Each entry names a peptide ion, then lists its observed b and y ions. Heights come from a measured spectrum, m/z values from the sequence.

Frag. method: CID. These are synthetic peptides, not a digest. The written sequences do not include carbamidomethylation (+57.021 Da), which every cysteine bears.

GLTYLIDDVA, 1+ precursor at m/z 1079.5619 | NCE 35
532.261 1 y(5)
548.308 2 b(5)
645.345 2 y(6)
661.392 6 b(6)
776.419 3 b(7)
891.446 11 b(8)
990.514 100 b(9)

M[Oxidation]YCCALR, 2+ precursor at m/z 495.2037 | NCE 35
175.119 17 y(1)
288.203 21 y(2)
311.106 22 b(2)
340.154 9 y(5)^2
359.240 16 y(3)
471.137 17 b(3)
519.271 41 y(4)
631.167 3 b(4)
679.301 100 y(5)
702.204 5 b(5)
815.288 12 b(6)
842.365 10 y(6)

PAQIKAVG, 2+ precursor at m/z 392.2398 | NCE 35
169.097 52 b(2)
175.108 14 y(2)
244.166 2 y(5)^2
246.145 9 y(3)
269.671 7 b(5)^2
297.156 65 b(3)
305.190 11 b(6)^2
308.195 3 y(6)^2
343.713 8 y(7)^2
354.724 92 b(7)^2
374.240 78 y(4)
410.240 43 b(4)
487.324 61 y(5)
538.335 28 b(5)
609.372 21 b(6)
615.382 100 y(6)
686.420 37 y(7)
708.440 8 b(7)